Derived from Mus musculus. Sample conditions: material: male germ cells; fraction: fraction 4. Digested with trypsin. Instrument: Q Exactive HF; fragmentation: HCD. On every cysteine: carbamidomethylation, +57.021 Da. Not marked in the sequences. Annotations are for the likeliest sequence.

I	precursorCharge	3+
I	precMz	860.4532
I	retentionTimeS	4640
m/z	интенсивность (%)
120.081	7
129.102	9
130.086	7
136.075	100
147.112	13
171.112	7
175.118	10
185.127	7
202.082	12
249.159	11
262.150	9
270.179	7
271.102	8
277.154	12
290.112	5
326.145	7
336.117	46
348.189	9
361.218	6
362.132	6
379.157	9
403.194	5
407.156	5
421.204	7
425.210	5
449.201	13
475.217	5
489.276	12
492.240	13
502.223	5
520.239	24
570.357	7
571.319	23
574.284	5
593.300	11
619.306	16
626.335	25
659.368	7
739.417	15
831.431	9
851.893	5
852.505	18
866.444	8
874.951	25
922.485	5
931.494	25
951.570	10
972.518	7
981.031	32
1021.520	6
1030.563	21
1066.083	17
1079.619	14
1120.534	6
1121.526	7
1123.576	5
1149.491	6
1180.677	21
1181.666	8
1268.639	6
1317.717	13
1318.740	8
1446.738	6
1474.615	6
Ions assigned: 175.12 -> y1 +R; 262.15 -> y2 +S; 361.22 -> y3 +V; 489.28 -> y4 +Q; 626.34 -> y5 +H; 739.42 -> y6 +L; 852.51 -> y7 +L; 951.57 -> y8 +V; 1079.62 -> y9 +Q; 1180.68 -> y10 +T; 659.37 -> y11^2 +H; 831.43 -> y14^2 +SQE; 874.95 -> y15^2 +S; 931.49 -> y16^2 +L; 981.03 -> y17^2 +V; 1030.56 -> y18^2 +V; 1066.08 -> y19^2 +A; 336.12 -> b3 +GDY; 449.20 -> b4 +L; 520.24 -> b5 +A; 619.31 -> b6 +V; 866.44 -> y15-NH3^2; 922.49 -> y16-H2O^2; 972.52 -> y17-NH3^2; 502.22 -> b5-H2O; 421.20 -> a4; 492.24 -> a5; 171.11 -> internal AV; 185.13 -> internal LA; 249.16 -> internal YL-CO; 270.18 -> internal AVV; 277.15 -> internal YL; 348.19 -> internal YLA; 136.08 -> imm Y
Best hit: GDYLAVVLSSQEHTQVLLHQVSR
Confidence: confident, 99%
Next best: none
Formula: C113H183N33O36 | Mass error: -4.9 ppm | Matched intensity: 71% | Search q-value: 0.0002 | From protein: Ribosome biogenesis protein BOP1 (Bop1, P97452) | Observed mass: 2578.338 Da